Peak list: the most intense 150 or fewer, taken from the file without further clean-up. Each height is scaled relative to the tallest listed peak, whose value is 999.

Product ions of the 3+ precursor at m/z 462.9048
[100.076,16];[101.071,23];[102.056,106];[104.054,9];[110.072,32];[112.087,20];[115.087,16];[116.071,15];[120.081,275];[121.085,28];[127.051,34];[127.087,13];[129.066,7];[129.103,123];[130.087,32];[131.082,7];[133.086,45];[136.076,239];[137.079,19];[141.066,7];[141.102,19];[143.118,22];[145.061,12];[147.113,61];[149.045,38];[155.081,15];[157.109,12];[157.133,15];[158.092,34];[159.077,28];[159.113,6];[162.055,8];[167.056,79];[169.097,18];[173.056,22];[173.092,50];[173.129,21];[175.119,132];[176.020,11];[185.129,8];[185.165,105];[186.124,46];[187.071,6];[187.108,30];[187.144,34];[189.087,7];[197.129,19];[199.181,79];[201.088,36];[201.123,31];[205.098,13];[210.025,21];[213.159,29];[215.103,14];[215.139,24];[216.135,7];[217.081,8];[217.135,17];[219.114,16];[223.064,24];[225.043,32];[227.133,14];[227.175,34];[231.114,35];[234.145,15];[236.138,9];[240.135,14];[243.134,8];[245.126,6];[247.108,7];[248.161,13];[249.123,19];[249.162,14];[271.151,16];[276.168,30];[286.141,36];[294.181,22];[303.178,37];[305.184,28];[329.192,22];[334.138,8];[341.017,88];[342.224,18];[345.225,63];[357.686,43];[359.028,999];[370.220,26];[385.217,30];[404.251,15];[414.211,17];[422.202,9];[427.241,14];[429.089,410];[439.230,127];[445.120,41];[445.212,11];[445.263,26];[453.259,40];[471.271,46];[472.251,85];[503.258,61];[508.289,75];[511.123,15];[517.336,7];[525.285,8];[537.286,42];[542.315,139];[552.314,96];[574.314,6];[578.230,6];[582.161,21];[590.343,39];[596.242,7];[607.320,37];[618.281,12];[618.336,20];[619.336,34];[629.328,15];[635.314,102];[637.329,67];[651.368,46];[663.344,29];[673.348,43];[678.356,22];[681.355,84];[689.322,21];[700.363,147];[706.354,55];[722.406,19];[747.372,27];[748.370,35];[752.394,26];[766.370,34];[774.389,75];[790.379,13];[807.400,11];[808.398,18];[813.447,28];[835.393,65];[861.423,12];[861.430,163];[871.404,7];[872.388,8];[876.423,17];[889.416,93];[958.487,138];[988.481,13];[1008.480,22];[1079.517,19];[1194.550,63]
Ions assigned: {"136.076": "immonium Y", "175.119": "y1", "439.230": "y3", "102.056": "immonium E", "635.314": "b5", "552.314": "y4", "472.251": "b4", "681.355": "y5", "835.393": "b7", "706.354": "b6", "607.320": "a5", "158.092": "y1-NH3", "276.168": "y2", "385.217": "b3", "663.344": "y5-H2O", "752.394": "y6", "678.356": "a6", "689.322": "b6-NH3", "112.087": "immonium R-NH3", "137.079": "immonium Y iso1", "127.087": "b2-NH3++", "157.109": "y1-H2O", "807.400": "a7", "422.202": "y3-NH3"}
Leading candidate: RLDSYAEIYTR
P(correct): 0.99
Modified residues: none; Elemental formula: C61H95N17O20; Precursor error: -1.0 ppm; Explained intensity: 20%; Cleavages seen: 8 of 10; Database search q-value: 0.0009; Precursor neutral mass: 1385.693 Da; Residues whose order the peaks leave open: R1-D3

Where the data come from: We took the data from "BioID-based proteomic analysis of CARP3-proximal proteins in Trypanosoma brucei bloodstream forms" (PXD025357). Source species: Trypanosoma brucei. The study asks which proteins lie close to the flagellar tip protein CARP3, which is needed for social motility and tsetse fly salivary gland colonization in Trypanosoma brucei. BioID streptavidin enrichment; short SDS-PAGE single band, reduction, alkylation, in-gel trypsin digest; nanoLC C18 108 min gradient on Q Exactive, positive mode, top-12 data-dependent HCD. Sample conditions: material: cells; time: bloodstream form. Peptides were produced with trypsin as the protease. Instrument used: Q Exactive. Multiply charged fragments may be listed at their singly charged m/z, since the data were charge-deconvoluted.